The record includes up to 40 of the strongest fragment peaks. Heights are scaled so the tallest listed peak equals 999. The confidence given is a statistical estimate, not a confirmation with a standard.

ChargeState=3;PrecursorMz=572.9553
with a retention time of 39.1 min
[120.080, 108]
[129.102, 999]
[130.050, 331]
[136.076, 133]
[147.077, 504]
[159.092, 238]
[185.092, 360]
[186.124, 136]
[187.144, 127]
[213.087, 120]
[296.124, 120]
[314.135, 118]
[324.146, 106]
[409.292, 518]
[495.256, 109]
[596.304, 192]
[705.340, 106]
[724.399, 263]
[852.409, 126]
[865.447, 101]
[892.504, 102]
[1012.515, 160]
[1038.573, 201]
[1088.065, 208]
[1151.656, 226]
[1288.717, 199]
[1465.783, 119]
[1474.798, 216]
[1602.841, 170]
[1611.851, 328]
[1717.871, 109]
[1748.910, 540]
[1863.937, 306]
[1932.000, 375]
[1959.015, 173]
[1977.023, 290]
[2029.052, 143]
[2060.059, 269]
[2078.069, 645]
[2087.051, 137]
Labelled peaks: {"y6": 705.34, "y7": 852.41, "b6": 865.45, "b7": 1012.52, "imm(F)": 120.08, "imm(Y)": 136.08, "imm(W)": 159.09}
Proposed peptides:
1. KHLHYWFVESQKD: 60%
Apparently also in the isolation window: DPTLDHHWHLWKKTYGKQ [z=4] - y1 147.08, b2 213.09, b3 314.14, y4 495.26, y5 596.30, y6 724.40, y8 1038.57, y9 1151.66, y10 1288.72, y11 1474.80, y12 1611.85, y13 1748.91, y14 1863.94, y15 1977.02, y16 2078.07

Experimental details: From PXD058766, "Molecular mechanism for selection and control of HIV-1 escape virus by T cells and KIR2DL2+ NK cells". Species in the dataset: Homo sapiens and Human immunodeficiency virus 1. Recorded for this sample: strain: CD4.221-C*12:02; material: B lymphoblastoid cells; treatment: HIV-1 NL4-3 PolV472A infection; genotype: virus Pol V472A mutant; time: 3 days post infection; extract: HLA class I peptides (W6/32 immunoprecipitation); fraction: odd fraction pool. No protease step here; the peptides were measured undigested. Source instrument: Q Exactive HF.